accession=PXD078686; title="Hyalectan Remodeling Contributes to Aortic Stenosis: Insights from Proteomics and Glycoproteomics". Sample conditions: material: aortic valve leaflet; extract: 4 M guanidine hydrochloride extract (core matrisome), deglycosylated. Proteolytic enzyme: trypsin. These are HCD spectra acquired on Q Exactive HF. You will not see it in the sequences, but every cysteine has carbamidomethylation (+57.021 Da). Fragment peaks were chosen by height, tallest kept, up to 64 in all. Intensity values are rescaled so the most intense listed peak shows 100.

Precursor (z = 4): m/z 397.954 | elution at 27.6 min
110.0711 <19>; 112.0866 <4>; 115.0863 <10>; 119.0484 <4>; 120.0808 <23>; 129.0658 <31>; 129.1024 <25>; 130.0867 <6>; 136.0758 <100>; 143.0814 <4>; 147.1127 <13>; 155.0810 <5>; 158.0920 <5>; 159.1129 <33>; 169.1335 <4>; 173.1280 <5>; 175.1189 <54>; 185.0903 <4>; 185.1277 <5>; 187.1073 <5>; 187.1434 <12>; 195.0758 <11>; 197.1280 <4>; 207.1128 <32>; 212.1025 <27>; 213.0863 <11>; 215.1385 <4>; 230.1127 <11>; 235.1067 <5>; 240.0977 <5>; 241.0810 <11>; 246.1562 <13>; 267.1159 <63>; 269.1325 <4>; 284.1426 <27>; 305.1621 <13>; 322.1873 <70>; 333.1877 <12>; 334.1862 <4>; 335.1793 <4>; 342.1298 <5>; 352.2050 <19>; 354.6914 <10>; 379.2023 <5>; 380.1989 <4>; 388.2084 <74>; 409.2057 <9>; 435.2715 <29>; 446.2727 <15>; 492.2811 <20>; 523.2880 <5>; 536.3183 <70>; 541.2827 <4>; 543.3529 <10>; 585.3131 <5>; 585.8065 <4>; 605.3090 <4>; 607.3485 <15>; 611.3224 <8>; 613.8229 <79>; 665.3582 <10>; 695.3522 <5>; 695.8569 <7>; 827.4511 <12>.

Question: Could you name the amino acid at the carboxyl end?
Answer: Arginine, i.e. R.

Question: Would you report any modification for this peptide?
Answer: No.

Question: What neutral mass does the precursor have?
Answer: 1587.787 Da, obtained as 4 × (m/z − 1.00728).

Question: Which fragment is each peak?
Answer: 175.1189 is y(1) +R; 246.1562 is y(2) +A; 333.1877 is y(3) +S; 446.2727 is y(4) +L; 827.4511 is y(7) +PFH; 492.2811 is y(8)^2+ +R; 585.3131 is y(10)^2+ +AD; 613.8229 is y(11)^2+ +G; 695.3522 is y(12)^2+ +Y; 129.0658 is b(2) +GA; 158.0920 is y(1)-NH3; 541.2827 is y(9)-NH3^2+; 605.3090 is y(11)-NH3^2+; 110.0711 is imm(H); 112.0866 is imm(R-NH3); 120.0808 is imm(F); 136.0758 is imm(Y); 695.8569 is y(12)^2+ isotope

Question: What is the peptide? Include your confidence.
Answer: GAAYGADRPFHLSAR
Confidence in the match: 0.99
Could also be: none close

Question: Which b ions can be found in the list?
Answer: b2.